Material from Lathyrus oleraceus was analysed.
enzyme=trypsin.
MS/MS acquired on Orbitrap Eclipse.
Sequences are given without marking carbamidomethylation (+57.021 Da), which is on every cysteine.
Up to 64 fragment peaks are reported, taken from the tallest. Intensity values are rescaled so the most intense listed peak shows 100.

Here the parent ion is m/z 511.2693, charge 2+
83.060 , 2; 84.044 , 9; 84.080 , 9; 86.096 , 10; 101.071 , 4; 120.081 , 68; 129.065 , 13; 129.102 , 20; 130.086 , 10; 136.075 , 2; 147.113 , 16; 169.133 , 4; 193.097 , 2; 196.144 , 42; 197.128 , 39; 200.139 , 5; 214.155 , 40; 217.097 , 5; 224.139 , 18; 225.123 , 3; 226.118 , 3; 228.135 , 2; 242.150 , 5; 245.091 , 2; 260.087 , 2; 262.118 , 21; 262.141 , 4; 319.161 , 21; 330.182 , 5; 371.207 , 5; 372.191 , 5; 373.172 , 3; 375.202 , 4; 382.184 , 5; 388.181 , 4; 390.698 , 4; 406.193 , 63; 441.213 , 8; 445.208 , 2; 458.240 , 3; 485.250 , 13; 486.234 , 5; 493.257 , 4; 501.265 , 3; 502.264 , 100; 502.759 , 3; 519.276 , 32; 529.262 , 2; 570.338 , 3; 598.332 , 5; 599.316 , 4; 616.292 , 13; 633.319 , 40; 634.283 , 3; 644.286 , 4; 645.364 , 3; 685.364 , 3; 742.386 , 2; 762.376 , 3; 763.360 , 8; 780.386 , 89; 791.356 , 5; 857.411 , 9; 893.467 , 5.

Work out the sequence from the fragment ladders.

Charge 2+ and m/z 511.2693 put the neutral mass of the precursor at 1020.524 Da.

y ladder as read from the C-terminus, with water plus a proton (19.018) as the base:
y1 147.113: +128.095 = K
y2 262.141: +115.028 = D
y3 319.161: +57.020 = G
y4 406.193: +87.032 = S
y5 519.276: +113.083 = L/I
y6 633.319: +114.043 = N
y7 780.386: +147.067 = F
y8 893.467: +113.081 = L/I
Remaining mass between the last y ion and MH+: 128.06 = Q

The matched sequence, QIFNISGDK, has a theoretical mass of 1020.524 Da. Note that the steps do not separate L from I.

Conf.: very high
Fragment ions: 84.044 (immonium Q-NH3) | 84.080 (immonium K-NH3) | 86.096 (immonium L/I) | 101.071 (a1) | 120.081 (immonium F) | 129.102 (y1-H2O) | 130.086 (y1-NH3) | 147.113 (y1) | 200.139 (int. NI-CO) | 214.155 (a2) | 224.139 (b2-H2O) | 225.123 (b2-NH3) | 228.135 (int. NI) | 242.150 (b2) | 260.087 (int. SGD) | 262.118 (int. FN) | 262.141 (y2) | 319.161 (y3) | 371.207 (b3-H2O) | 372.191 (b3-NH3) | 373.172 (int. ISGD) | 375.202 (int. IFN) | 382.184 (y7-NH3 2+) | 388.181 (y4-H2O) | 390.698 (y7 2+) | 406.193 (y4) | 485.250 (b4-H2O) | 486.234 (b4-NH3) | 501.265 (y5-H2O) | 502.264 (p-H2O 2+) | 502.759 (p-NH3 2+) | 519.276 (y5) | 598.332 (b5-H2O) | 599.316 (b5-NH3) | 616.292 (y6-NH3) | 633.319 (y6) | 685.364 (b6-H2O) | 742.386 (b7-H2O) | 762.376 (y7-H2O) | 763.360 (y7-NH3) | 780.386 (y7) | 857.411 (b8-H2O) | 893.467 (y8)